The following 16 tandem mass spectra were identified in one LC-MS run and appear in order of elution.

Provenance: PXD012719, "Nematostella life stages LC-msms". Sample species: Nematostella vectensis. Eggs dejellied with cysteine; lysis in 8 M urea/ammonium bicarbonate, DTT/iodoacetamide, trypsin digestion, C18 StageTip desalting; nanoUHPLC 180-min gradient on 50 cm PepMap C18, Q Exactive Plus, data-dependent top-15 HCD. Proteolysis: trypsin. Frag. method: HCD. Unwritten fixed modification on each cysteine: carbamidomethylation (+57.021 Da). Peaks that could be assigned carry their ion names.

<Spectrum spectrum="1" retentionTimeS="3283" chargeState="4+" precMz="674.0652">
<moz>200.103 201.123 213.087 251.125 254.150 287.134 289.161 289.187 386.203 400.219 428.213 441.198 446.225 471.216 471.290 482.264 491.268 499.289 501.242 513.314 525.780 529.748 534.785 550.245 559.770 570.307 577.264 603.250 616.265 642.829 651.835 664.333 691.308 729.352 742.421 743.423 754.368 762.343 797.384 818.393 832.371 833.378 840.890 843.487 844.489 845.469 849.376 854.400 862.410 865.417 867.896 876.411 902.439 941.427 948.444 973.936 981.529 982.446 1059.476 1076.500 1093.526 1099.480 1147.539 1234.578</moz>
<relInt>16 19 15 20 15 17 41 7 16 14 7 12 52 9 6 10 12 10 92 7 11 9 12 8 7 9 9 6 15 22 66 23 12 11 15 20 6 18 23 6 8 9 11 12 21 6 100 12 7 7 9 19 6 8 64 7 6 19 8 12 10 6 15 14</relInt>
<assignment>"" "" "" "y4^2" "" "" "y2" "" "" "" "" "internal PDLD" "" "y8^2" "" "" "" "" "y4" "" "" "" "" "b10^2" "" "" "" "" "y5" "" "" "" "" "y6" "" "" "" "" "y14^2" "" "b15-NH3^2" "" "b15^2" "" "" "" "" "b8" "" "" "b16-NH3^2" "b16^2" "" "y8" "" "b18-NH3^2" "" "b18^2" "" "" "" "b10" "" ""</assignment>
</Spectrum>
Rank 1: LKDGHTSDMNPDRVNAPDLDPDNR with an M+1 precursor [90%]

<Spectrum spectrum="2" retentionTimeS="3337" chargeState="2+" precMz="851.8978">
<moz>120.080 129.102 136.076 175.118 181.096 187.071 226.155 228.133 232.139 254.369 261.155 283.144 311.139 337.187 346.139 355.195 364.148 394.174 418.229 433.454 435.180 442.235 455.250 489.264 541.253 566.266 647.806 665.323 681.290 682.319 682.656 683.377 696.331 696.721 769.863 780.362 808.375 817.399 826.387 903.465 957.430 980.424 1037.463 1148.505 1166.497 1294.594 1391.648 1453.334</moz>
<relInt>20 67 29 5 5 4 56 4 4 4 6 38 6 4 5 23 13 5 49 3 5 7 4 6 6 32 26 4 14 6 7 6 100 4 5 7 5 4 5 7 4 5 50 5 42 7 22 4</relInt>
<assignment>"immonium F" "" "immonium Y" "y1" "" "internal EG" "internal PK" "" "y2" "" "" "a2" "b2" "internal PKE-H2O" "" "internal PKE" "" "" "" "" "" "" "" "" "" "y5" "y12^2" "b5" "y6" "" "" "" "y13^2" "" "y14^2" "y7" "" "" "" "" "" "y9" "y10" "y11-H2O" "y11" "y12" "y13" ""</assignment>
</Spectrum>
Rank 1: YFPKEGEAVDYNGGR with an M+1 precursor [99%]

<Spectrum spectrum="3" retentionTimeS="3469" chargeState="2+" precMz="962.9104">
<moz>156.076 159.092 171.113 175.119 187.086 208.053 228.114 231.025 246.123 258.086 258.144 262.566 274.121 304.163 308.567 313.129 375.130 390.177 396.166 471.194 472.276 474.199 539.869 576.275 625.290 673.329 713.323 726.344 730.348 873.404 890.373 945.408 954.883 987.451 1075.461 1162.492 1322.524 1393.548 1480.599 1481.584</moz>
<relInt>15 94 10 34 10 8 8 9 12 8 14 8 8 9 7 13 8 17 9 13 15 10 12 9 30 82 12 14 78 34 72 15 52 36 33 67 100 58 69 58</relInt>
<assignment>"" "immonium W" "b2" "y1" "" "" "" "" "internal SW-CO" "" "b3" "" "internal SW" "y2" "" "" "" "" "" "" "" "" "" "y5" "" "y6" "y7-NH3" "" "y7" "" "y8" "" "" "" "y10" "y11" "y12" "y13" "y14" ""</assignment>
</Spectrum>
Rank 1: IGSWSACSNACGPGSQER with an M+1 precursor [99%]

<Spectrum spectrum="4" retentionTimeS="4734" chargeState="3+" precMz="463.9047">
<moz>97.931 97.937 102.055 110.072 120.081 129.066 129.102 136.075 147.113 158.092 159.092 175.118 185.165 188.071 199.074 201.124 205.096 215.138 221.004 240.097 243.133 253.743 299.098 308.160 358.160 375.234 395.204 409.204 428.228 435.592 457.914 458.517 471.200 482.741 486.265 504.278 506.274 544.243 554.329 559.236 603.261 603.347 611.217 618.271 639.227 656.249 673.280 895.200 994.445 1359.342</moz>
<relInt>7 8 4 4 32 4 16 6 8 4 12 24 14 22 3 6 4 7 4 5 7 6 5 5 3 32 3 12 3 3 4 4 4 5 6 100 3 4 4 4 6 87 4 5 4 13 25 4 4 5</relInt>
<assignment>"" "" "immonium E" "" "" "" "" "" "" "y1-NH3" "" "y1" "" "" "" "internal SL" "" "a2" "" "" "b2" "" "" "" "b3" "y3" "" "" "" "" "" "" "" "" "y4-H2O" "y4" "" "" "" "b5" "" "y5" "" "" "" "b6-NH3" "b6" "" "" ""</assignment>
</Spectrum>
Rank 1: LEDSNNLVESLR with an M+1 precursor [99%]

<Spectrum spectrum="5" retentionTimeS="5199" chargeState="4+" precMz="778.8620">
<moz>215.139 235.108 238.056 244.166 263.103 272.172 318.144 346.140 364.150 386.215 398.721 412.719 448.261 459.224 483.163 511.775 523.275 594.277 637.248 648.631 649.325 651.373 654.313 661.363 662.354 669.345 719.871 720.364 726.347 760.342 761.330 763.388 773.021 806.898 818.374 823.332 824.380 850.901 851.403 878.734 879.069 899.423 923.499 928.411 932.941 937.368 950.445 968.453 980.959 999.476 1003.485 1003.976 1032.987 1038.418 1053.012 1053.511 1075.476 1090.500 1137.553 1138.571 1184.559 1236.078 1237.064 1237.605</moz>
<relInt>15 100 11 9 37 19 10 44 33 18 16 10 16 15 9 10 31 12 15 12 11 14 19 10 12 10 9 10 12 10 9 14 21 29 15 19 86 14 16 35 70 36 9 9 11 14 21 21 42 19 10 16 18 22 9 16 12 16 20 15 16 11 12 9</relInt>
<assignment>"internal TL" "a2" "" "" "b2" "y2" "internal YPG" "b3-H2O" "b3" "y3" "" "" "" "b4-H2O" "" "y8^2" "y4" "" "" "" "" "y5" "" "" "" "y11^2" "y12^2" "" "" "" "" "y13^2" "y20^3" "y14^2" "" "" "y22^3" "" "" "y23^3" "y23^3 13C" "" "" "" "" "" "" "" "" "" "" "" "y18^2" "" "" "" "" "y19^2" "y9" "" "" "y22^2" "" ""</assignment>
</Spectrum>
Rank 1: DFTLYPGHDYTGMSSTTVDEELKHNPR with an M+2 precursor [99%]

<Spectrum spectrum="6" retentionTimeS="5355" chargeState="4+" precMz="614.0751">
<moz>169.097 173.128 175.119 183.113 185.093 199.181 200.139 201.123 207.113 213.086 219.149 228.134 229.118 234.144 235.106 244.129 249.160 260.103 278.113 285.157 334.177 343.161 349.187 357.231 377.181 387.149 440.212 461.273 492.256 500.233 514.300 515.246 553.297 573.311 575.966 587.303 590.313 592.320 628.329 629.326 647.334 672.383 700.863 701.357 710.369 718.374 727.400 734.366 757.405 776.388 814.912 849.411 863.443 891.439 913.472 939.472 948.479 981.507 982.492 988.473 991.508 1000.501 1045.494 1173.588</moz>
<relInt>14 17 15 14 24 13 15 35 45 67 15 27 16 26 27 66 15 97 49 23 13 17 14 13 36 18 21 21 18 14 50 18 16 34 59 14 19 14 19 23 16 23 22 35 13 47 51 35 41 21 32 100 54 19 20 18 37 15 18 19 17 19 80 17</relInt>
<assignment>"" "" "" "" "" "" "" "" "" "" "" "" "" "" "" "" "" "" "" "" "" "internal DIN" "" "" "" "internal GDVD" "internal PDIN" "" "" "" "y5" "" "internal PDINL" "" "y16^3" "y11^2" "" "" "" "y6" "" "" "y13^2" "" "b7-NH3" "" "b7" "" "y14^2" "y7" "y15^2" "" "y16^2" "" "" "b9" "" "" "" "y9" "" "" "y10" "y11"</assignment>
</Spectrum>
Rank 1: VKGDVDIPDINLKGPDFDGPNVK with an M+1 precursor [90%]

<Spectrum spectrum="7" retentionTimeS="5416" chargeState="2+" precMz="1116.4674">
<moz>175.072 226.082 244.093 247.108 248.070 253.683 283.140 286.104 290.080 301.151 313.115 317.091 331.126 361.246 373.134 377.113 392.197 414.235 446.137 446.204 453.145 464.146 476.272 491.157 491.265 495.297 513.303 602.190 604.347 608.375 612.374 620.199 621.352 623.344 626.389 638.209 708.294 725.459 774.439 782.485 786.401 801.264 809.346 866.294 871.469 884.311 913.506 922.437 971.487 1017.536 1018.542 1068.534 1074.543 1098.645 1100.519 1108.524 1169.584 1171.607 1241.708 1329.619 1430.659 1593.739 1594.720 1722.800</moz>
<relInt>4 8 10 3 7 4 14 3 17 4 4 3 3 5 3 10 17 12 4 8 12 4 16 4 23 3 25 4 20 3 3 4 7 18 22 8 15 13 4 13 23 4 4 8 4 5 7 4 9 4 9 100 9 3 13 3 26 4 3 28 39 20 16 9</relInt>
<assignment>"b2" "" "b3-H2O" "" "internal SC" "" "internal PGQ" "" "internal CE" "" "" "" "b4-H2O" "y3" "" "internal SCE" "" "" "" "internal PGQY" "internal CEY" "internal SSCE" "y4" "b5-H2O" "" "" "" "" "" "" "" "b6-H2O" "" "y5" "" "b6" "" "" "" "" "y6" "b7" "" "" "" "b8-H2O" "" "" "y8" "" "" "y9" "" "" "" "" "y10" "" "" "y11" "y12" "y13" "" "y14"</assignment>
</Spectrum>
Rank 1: SSSSCEYTCTPGQYFDTLK with an M+1 precursor [99%]

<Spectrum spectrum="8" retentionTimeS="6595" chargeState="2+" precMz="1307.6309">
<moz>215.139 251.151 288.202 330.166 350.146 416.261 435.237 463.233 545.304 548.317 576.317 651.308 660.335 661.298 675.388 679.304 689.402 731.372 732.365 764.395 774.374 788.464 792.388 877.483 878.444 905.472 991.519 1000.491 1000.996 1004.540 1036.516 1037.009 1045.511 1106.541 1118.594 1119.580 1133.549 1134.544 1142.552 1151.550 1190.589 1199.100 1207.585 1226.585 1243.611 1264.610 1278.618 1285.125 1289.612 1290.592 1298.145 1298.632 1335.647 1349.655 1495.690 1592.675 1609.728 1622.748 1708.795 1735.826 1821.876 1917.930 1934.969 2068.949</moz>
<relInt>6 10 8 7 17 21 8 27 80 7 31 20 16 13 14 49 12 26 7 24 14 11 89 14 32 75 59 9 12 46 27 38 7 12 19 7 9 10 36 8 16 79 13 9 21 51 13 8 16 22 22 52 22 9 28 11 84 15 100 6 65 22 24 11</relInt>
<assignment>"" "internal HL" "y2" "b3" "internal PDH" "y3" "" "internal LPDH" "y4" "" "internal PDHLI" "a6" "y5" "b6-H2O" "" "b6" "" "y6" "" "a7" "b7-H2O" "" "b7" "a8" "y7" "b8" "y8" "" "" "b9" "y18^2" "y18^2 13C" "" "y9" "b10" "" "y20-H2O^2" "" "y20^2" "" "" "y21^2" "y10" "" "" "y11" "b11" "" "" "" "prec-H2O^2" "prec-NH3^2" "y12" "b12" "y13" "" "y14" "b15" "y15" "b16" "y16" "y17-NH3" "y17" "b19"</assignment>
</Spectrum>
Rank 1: TDLPDHLIVNCAGTDIFADEQIR with an M+1 precursor [99%]

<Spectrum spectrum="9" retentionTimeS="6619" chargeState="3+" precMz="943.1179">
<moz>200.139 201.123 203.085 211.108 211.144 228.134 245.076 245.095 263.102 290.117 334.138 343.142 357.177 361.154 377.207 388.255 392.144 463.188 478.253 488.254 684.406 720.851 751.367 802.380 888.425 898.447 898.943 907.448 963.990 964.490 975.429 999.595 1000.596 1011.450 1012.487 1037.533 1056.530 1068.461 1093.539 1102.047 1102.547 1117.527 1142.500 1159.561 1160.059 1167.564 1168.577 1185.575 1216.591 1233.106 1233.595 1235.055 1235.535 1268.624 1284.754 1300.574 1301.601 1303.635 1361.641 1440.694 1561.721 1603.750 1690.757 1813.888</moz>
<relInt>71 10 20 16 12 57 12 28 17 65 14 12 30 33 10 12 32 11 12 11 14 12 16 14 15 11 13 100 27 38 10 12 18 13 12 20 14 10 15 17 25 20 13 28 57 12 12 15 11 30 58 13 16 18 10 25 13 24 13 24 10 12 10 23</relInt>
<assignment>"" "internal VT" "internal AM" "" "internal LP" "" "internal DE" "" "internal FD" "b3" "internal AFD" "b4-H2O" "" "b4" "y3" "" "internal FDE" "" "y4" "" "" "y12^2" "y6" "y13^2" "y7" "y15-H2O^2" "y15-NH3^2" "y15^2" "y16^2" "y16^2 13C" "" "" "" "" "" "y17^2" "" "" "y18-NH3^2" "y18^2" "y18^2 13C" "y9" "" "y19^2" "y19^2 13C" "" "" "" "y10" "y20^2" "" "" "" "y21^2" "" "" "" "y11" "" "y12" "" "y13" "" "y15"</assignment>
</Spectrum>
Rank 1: SAMAFDEFLPIYHSVTQHCLTTEK with an M+2 precursor [99%]

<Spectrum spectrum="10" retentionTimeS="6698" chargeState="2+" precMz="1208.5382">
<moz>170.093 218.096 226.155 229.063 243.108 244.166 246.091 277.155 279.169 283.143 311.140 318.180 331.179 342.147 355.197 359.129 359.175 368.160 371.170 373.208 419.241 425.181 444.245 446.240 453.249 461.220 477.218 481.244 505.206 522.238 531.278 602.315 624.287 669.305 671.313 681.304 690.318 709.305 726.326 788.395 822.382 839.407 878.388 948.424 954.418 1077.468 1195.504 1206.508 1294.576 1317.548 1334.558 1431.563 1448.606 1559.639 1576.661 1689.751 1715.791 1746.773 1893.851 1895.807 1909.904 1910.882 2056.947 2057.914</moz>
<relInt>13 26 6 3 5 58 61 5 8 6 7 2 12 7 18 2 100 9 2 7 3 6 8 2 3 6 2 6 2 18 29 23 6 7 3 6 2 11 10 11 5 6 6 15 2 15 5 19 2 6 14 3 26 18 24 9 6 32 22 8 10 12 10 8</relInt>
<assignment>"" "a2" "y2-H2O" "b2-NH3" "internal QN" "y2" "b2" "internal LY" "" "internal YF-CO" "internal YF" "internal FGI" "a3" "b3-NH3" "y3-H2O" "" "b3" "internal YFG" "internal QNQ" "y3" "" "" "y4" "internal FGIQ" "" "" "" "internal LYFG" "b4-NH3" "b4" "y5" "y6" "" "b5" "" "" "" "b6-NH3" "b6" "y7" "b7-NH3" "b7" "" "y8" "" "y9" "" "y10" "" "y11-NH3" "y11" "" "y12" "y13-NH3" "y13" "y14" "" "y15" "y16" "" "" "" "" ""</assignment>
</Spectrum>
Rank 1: NMLYFGIQNQEECWASAEPK with an M+1 precursor [99%]

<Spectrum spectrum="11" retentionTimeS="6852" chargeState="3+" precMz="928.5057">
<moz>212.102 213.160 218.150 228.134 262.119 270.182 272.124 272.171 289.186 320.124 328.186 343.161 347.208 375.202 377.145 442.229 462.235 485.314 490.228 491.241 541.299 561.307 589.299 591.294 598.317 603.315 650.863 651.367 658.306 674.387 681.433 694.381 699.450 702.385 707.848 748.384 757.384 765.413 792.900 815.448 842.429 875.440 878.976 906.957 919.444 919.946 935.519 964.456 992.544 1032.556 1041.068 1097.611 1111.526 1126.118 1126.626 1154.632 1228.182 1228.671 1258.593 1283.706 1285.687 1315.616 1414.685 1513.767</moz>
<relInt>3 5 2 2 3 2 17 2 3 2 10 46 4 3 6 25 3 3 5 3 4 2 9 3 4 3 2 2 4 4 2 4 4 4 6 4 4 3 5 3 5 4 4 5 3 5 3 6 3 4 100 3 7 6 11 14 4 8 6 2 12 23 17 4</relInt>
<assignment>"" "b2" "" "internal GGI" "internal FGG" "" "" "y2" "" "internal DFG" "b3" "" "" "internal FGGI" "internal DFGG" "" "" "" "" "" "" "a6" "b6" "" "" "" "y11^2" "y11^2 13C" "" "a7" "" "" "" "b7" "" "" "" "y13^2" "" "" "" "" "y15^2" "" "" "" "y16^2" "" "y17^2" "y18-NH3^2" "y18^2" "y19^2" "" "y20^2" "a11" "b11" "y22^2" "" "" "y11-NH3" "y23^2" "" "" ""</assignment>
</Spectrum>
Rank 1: VLDFGGIPNLQVTQPITATQNFRPR with an M+1 precursor [99%]

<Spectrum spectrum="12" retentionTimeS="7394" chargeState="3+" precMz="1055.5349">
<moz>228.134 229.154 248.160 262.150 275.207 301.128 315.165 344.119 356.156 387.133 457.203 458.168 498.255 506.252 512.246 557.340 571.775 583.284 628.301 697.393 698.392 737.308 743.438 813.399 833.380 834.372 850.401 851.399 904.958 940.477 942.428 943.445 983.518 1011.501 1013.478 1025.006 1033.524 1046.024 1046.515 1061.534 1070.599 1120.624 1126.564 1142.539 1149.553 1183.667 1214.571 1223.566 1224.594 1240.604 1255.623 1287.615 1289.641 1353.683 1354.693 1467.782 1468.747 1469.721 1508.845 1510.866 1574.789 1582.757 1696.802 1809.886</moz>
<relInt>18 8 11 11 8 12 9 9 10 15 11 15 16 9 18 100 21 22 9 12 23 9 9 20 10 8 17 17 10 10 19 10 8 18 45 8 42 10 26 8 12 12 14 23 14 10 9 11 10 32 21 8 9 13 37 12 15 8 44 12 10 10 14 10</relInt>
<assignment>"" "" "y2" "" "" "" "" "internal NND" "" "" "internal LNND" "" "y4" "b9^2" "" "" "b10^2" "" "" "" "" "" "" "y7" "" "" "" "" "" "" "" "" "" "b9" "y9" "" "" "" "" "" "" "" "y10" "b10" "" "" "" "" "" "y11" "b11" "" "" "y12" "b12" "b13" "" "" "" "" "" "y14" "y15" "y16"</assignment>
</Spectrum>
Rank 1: ILHSNQFGNMLVLNNDINLAESDLSYTK with an M+1 precursor [99%]

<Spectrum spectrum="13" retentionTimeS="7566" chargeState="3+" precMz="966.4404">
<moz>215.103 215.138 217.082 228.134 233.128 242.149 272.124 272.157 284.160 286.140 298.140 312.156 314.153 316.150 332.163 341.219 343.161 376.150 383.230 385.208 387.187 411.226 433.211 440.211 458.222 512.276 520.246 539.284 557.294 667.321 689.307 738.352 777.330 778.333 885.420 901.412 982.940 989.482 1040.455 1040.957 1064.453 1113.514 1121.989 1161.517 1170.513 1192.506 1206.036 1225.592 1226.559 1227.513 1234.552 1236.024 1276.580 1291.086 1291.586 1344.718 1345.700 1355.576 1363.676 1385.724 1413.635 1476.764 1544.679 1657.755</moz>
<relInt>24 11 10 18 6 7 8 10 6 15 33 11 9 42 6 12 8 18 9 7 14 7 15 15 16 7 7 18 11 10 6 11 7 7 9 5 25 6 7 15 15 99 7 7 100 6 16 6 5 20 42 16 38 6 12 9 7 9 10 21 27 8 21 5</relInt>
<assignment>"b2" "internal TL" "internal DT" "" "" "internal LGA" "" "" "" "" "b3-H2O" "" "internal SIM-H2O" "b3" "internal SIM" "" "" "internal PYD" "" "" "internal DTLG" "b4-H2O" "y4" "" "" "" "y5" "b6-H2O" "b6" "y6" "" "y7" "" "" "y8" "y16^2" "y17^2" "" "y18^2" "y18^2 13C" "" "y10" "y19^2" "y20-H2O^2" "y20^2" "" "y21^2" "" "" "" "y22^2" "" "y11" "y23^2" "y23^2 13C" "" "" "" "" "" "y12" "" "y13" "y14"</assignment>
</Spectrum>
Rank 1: VDTLGAPYDYGSIMHYPMFAFSSNGR with an M+1 precursor [99%]

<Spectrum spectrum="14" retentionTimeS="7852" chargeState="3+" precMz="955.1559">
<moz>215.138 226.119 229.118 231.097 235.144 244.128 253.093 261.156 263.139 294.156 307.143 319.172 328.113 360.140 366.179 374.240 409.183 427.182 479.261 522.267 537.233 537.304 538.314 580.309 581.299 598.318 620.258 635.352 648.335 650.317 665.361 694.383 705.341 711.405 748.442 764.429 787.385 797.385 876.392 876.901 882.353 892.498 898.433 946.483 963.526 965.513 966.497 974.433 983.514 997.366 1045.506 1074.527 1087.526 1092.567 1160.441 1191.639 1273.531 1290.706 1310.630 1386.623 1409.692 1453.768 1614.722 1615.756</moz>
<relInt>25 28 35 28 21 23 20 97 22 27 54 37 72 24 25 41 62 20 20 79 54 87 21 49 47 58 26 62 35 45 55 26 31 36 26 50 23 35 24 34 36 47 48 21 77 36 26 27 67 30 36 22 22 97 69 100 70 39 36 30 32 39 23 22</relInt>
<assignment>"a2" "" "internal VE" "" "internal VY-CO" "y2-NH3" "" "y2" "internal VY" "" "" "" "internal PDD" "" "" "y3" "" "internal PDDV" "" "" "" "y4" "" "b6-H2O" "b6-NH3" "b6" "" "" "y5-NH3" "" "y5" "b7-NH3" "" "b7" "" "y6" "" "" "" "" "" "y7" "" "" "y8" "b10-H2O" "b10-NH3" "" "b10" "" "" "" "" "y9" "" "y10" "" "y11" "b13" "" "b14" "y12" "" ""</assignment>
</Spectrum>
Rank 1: ELAANVISNAPDDVYVVEAQVQYLNK with an M+1 precursor [99%]

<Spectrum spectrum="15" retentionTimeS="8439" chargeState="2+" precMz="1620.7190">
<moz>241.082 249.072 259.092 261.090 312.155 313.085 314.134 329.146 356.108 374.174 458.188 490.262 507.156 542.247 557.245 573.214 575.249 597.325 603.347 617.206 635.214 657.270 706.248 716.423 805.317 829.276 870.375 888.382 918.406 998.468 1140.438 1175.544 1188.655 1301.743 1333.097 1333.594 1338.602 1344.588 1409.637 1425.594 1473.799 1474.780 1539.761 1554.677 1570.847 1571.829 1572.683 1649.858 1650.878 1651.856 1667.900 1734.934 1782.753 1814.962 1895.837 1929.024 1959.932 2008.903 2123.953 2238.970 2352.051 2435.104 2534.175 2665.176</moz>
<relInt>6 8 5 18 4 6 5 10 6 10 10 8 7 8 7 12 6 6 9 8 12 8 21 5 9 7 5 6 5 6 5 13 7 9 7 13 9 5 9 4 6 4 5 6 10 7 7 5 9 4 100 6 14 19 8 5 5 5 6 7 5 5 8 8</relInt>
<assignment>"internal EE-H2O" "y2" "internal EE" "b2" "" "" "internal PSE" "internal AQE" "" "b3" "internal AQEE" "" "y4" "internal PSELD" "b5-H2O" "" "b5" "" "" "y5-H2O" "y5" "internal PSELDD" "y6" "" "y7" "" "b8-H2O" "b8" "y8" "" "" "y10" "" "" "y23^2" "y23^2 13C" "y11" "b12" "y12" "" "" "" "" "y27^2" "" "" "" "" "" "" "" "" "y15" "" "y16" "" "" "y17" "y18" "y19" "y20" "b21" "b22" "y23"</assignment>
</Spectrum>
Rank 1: MELSNPSELDDLLDEEAYKELVAQEEDD with an M+1 precursor [99%]

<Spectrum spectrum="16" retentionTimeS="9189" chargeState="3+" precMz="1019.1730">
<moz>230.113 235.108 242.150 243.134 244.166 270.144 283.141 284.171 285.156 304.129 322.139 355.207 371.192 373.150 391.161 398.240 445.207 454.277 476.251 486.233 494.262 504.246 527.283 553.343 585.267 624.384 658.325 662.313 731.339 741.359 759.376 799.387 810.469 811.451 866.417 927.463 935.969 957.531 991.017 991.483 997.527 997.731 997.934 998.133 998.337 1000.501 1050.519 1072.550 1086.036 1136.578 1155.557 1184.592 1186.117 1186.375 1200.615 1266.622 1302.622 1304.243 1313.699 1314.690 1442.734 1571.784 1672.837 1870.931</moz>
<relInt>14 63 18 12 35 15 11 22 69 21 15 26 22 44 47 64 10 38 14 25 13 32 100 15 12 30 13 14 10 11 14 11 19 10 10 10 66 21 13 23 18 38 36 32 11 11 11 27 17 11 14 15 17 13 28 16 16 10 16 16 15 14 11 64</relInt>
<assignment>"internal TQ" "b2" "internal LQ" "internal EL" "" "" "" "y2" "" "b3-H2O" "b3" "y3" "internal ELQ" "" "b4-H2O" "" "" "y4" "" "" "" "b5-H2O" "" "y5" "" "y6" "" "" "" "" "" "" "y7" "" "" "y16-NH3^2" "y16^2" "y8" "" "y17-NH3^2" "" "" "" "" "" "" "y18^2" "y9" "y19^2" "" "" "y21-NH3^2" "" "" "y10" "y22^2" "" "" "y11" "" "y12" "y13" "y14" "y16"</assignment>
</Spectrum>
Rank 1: SFSSIFDVATQPTTEELQDFWAVVAHK with an M+2 precursor [99%]